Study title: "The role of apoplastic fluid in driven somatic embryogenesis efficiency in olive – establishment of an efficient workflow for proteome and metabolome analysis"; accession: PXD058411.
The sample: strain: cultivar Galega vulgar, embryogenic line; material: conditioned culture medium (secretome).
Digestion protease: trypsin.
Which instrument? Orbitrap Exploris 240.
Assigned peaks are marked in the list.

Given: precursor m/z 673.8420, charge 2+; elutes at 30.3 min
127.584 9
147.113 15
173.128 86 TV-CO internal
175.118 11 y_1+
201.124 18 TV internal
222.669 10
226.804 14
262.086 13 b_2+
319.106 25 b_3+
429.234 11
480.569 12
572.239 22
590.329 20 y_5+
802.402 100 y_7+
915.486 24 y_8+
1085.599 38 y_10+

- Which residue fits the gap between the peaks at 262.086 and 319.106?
  With a residue mass of 57.021, glycine (G) matches the gap of 57.020.

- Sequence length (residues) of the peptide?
  It contains 12 residues.

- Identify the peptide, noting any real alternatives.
  TC[Carbamidomethyl]GLLPDNTVTR (confident, 99%)